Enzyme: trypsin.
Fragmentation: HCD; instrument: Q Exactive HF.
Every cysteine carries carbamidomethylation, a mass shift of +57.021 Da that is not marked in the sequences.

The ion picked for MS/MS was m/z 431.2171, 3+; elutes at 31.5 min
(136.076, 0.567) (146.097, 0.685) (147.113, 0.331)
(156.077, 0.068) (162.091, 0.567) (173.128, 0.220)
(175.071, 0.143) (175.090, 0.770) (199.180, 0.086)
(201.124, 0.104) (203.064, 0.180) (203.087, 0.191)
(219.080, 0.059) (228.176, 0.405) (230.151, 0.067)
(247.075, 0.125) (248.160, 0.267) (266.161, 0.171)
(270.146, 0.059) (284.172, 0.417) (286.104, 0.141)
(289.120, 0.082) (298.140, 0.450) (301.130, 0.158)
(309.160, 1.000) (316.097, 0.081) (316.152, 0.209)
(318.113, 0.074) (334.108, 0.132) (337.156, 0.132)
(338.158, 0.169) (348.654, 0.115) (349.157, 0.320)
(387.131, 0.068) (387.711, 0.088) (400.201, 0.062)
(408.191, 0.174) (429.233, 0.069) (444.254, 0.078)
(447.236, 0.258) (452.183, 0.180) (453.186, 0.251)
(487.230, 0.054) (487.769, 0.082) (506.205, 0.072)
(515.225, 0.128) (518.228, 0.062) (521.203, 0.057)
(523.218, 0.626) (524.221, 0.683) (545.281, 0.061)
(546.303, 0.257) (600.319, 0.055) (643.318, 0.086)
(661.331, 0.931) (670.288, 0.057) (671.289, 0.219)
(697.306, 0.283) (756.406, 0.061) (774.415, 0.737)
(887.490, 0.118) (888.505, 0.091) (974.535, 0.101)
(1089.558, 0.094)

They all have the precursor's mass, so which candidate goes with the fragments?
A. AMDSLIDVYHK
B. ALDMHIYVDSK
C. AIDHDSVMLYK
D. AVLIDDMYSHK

Option A: AMDSLIDVYHK.

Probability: 99%
Explained peaks: 136.076 (Y immonium) | 147.113 (y1) | 175.090 (a2) | 203.087 (b2) | 266.161 (y2-H2O) | 284.172 (y2) | 298.140 (int. DSL-H2O) | 316.097 (int. MDS-H2O) | 316.152 (int. DSL) | 318.113 (b3) | 334.108 (int. MDS) | 387.131 (b4-H2O) | 387.711 (y6(2+)) | 400.201 (int. VYH) | 429.233 (int. DSLI) | 444.254 (y7(2+)) | 447.236 (y3) | 487.769 (y8(2+)) | 515.225 (int. DVYH) | 518.228 (b5) | 545.281 (y9(2+)) | 546.303 (y4) | 643.318 (y5-H2O) | 661.331 (y5) | 756.406 (y6-H2O) | 774.415 (y6) | 974.535 (y8) | 1089.558 (y9)